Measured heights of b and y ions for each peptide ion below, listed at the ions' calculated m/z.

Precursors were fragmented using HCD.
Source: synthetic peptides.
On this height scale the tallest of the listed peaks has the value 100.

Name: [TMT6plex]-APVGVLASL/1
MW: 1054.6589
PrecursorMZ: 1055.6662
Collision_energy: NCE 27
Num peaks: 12
290.171 1 y3
301.207 67 b1
398.260 6 b2
403.255 2 y4
497.328 43 b3
554.350 26 b4
559.345 2 y6
653.418 96 b5
755.466 100 y8
766.502 93 b6
837.540 99 b7
924.572 51 b8

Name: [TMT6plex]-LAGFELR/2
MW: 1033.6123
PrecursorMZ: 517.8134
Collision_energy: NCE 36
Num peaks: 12
175.119 48 y1
288.203 100 y2
343.254 22 b1
414.291 12 b2
417.246 1 y3
471.313 24 b3
564.314 1 y4
618.381 37 b4
621.336 9 y5
692.373 23 y6
747.424 78 b5
860.508 11 b6

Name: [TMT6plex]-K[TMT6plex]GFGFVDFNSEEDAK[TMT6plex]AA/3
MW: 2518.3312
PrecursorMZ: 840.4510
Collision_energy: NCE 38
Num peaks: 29
294.218 3 b1(2+)
322.728 3 b2(2+)
396.263 7 b3(2+)
424.773 18 b4(2+)
498.308 32 b5(2+)
518.350 15 y3
547.842 13 b6(2+)
587.428 7 b1
589.387 29 y4
605.355 100 b7(2+)
644.450 2 b2
678.889 10 b8(2+)
704.414 11 y5
735.911 14 b9(2+)
779.427 3 b10(2+)
791.518 2 b3
833.457 10 y6
843.948 2 b11(2+)
848.539 4 b4
908.470 1 b12(2+)
962.499 5 y7
965.983 3 b13(2+)
995.608 5 b5
1049.531 7 y8
1094.676 2 b6
1163.574 4 y9
1209.703 7 b7
1310.643 3 y10
1425.670 2 y11

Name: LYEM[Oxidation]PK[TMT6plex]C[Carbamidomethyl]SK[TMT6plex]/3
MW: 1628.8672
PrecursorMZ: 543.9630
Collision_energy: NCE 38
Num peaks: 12
277.155 12 b2
312.173 1 y3(2+)
376.276 7 y1
406.197 6 b3
463.308 8 y2
490.802 8 y4(2+)
539.328 100 y5(2+)
553.233 1 b4
612.846 12 y6(2+)
623.338 10 y3
677.367 10 y7(2+)
758.899 4 y8(2+)

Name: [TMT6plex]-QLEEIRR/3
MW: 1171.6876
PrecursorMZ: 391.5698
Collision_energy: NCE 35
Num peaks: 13
175.119 100 y1
222.656 49 y3(2+)
287.177 11 y4(2+)
331.220 3 y2
358.229 49 b1
408.240 13 y6(2+)
444.304 3 y3
471.313 21 b2
573.347 5 y4
600.355 17 b3
702.389 4 y5
729.398 14 b4
815.473 5 y6

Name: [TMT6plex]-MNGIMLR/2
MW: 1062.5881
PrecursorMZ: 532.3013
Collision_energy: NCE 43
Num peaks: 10
175.119 78 y1
288.203 7 y2
361.211 14 b1
419.243 6 y3
475.254 13 b2
532.275 100 b3
589.349 9 y5
645.359 71 b4
703.392 12 y6
776.400 28 b5

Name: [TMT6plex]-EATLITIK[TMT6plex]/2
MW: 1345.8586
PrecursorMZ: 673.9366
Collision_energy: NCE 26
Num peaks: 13
359.213 17 b1
376.276 50 y1
430.250 18 b2
489.360 100 y2
531.298 20 b3
590.407 84 y3
644.382 68 b4
703.492 53 y4
757.466 50 b5
816.576 20 y5
858.513 22 b6
971.597 19 b7
988.660 55 y7